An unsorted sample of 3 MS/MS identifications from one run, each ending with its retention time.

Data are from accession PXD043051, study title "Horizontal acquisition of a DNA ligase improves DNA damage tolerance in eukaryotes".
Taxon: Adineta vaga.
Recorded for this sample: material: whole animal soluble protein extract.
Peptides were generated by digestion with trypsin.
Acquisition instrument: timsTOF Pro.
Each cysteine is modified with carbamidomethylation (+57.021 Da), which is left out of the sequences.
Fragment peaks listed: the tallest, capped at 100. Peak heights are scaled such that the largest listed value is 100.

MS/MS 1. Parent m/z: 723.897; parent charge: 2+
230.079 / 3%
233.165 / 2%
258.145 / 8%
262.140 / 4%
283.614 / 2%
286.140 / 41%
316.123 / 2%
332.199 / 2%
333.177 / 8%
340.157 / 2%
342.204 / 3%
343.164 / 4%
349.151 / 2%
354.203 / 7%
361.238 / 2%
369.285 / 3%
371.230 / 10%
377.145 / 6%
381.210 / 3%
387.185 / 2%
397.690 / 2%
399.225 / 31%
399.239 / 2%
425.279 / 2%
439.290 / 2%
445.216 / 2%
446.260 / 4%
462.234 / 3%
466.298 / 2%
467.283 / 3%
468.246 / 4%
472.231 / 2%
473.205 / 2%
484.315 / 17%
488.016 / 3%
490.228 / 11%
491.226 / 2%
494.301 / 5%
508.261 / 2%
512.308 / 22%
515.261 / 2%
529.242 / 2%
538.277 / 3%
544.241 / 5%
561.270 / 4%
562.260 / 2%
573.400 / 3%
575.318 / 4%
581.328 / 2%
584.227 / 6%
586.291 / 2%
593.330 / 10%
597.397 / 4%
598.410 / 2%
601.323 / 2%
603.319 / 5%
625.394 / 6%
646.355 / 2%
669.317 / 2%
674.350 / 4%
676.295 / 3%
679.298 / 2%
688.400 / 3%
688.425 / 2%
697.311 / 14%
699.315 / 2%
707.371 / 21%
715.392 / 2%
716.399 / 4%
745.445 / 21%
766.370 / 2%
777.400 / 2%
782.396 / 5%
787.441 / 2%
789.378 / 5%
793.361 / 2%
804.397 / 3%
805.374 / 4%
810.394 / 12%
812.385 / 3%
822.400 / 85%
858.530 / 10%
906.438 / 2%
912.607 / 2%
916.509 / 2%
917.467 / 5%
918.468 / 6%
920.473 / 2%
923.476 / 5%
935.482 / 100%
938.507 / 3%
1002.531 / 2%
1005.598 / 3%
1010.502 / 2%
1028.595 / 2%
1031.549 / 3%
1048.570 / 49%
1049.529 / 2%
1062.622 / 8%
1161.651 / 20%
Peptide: DGLLLLN(deam)NFLADK
Match confidence: very likely
Fragment annotation: {"230.079": "internal-N(deam)N", "258.145": "a3", "262.140": "y2", "286.140": "b3", "332.199": "internal-FLA", "333.177": "y3", "342.204": "internal-LLN(deam)", "343.164": "internal-LN(deam)N", "371.230": "a4", "377.145": "internal-N(deam)NF", "381.210": "b4-H2O", "399.225": "b4", "446.260": "y4", "468.246": "y8 2+", "484.315": "a5", "490.228": "internal-LN(deam)NF", "494.301": "b5-H2O", "512.308": "b5", "575.318": "y5-H2O", "581.328": "y10 2+", "593.330": "y5", "597.397": "a6", "625.394": "b6", "707.371": "y6", "804.397": "y7-H2O", "805.374": "y7-NH3", "822.400": "y7", "917.467": "y8-H2O", "918.468": "y8-NH3", "935.482": "y8", "1031.549": "y9-NH3", "1048.570": "y9", "1161.651": "y10"}
Eluted at 90.6 min

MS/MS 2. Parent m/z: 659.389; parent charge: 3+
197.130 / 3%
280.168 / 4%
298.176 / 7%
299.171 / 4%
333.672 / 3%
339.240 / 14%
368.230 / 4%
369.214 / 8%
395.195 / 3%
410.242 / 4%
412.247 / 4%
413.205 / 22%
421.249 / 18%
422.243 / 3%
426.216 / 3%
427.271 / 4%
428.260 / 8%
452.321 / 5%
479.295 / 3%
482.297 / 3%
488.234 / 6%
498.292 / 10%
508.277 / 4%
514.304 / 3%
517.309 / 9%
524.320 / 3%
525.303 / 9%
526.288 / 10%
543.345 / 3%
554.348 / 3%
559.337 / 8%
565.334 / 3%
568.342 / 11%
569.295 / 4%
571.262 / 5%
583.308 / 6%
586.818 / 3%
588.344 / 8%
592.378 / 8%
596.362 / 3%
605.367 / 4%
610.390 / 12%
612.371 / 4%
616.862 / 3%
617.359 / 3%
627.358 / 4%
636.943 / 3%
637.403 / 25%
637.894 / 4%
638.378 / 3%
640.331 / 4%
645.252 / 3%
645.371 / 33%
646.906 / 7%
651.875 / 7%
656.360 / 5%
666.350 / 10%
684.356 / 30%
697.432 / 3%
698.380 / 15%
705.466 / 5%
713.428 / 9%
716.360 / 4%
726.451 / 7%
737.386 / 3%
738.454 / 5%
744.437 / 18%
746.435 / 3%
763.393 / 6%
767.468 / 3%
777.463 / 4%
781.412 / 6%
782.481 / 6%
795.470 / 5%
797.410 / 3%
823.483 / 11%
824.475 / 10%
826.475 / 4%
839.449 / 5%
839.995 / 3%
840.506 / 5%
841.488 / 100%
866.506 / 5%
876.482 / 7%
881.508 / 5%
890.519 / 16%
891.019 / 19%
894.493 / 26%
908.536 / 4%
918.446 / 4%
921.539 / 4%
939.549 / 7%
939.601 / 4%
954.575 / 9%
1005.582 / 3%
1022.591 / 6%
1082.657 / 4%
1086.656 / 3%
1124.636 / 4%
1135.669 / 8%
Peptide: PVTDIGTPIKIPVGAATLGR
Match confidence: near certain
Fragment annotation: {"197.130": "b2", "280.168": "b3-H2O", "298.176": "b3", "299.171": "internal-VGAA", "339.240": "internal-PIK", "369.214": "internal-IGTP", "395.195": "b4-H2O", "412.247": "y9-H2O 2+", "413.205": "b4", "421.249": "y9 2+", "428.260": "y4-H2O", "452.321": "internal-PIKI", "498.292": "a5", "508.277": "b5-H2O", "517.309": "y5", "526.288": "b5", "559.337": "b11-H2O 2+", "568.342": "b11 2+", "583.308": "b6", "588.344": "y6", "616.862": "b12 2+", "617.359": "b12 2+ isotope", "627.358": "y7-H2O", "637.894": "y13-H2O 2+", "645.371": "y7", "646.906": "y13 2+", "656.360": "a7", "666.350": "b7-H2O", "684.356": "b7", "697.432": "y14 2+", "744.437": "y8", "763.393": "b8-H2O", "781.412": "b8", "782.481": "y16 2+", "823.483": "y9-H2O", "839.995": "y17 2+", "841.488": "y9", "876.482": "b9-H2O", "881.508": "y18-H2O 2+", "890.519": "y18 2+", "891.019": "y18 2+ isotope", "894.493": "b9", "954.575": "y10", "1022.591": "b10", "1082.657": "y11", "1135.669": "b11"}
Eluted at 69.4 min

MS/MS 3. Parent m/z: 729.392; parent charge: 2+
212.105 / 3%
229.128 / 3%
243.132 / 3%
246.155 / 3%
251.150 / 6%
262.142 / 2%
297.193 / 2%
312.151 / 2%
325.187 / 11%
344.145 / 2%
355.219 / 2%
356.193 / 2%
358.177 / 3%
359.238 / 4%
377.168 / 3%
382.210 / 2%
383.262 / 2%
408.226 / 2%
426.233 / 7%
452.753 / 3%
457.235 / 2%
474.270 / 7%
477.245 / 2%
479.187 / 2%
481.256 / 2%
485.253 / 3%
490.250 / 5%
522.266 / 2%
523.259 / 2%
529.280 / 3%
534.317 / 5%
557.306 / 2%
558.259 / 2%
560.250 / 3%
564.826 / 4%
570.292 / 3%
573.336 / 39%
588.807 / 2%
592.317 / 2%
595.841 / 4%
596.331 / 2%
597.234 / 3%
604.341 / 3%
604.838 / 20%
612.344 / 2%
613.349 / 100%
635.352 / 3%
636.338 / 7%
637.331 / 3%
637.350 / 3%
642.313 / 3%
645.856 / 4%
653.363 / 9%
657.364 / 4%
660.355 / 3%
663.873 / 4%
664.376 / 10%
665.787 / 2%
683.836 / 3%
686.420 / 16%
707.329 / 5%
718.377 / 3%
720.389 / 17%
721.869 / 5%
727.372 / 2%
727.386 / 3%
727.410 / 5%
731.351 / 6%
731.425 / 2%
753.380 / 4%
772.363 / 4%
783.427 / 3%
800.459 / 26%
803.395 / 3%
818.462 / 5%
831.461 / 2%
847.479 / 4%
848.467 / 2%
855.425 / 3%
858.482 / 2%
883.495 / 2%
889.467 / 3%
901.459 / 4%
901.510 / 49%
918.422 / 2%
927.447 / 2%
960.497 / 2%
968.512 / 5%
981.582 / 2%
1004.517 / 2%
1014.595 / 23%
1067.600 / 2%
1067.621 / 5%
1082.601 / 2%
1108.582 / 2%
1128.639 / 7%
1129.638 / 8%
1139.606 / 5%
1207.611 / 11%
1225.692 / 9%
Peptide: MTPNITNIVDIAR
Match confidence: near certain
Fragment annotation: {"212.105": "internal-PN", "229.128": "y2-NH3", "246.155": "y2", "325.187": "internal-PNI", "359.238": "y3", "426.233": "internal-TPNI", "474.270": "y4", "564.826": "y10 2+", "573.336": "y5", "604.341": "y11-H2O 2+", "604.838": "y11-NH3 2+", "613.349": "y11 2+", "653.363": "internal-PNITNI", "663.873": "y12 2+", "686.420": "y6", "720.389": "precursor-H2O 2+", "772.363": "b7", "800.459": "y7", "883.495": "y8-H2O", "901.510": "y8", "1014.595": "y9", "1128.639": "y10", "1129.638": "y10 isotope", "1225.692": "y11"}
Eluted at 71.2 min